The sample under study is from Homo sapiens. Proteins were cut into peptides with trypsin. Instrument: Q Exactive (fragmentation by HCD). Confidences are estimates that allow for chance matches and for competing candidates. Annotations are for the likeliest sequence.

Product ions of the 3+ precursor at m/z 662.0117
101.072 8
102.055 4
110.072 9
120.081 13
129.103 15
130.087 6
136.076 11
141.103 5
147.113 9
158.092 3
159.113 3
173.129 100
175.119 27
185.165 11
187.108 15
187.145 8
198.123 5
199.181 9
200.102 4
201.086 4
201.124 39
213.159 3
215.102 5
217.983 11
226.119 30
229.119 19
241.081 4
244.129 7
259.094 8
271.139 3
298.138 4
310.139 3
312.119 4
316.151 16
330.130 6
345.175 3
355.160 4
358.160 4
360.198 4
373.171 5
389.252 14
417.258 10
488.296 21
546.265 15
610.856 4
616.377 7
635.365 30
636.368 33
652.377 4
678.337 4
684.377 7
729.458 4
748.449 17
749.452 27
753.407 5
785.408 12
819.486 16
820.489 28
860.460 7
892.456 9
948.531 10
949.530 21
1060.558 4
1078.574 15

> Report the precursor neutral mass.
1983.013 Da; that is (m/z − 1.00728) times 3.

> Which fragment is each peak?
y1 +K 147.113, y2 +K(+114.04) 389.252, y4 +NI 616.377, y5 +I 729.458, y10++ 610.856, y11++ +M(+15.99) 684.377, y13++ +SD 785.408, y15++ +DV 892.456, b2 +TV 201.124, b3 +D 316.151, y1-H2O 129.103, y1-NH3 130.087, y11-CH4SO++ 652.377, y13-CH4SO++ 753.407, y15-CH4SO++ 860.460, b3-H2O 298.138, a2 173.129, imm H 110.072

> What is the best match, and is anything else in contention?
TVDVSDM(+15.99)GPSHIINIK(+114.04)K
Estimated confidence: very strong

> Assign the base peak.
Ion: a2. m/z: 173.129. Corresponds to the first 2 residues (TV), charge 1+, minus CO.

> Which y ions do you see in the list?
y1, y2, y4, y5, y10, y11, y13 and y15.